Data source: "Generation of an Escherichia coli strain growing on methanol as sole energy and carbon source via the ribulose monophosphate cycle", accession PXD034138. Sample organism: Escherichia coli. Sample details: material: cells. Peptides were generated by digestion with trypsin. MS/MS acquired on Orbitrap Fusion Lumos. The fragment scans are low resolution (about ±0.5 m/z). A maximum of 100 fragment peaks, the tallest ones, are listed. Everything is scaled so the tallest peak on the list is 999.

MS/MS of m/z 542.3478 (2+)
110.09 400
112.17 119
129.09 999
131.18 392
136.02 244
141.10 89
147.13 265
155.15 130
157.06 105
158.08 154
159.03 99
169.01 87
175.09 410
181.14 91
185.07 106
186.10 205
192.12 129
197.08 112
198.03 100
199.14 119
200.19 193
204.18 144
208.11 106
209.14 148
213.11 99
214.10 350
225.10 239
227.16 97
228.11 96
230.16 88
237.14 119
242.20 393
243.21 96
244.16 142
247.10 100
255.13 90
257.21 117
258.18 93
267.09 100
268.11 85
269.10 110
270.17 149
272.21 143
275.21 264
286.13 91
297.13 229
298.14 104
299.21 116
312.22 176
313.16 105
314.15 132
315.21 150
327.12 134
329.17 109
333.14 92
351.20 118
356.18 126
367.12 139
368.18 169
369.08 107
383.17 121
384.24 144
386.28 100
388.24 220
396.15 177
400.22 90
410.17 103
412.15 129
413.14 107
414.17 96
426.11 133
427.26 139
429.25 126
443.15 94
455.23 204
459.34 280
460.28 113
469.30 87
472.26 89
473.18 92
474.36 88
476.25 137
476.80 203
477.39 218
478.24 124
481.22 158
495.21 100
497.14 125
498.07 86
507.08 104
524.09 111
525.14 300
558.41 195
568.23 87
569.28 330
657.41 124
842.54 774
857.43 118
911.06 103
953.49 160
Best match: IQGQVVALKK, probability 0.99
Modifications: none
Calculated mass: 1082.6812 Da
Error: -0.1 ppm
Intensity explained: 29%
Taxon: Escherichia coli
Order not fixed by the main ion series: I1-Q2
Matched peaks: 129.09 (y1-H2O) | 147.13 (y1) | 214.10 (a2) | 225.10 (b2-NH3) | 242.20 (b2) | 257.21 (y2-H2O) | 275.21 (y2) | 299.21 (b3) | 388.24 (y3) | 410.17 (b4-NH3) | 427.26 (b4) | 459.34 (y4) | 460.28 (y4 M+1) | 558.41 (y5) | 657.41 (y6) | 842.54 (y8)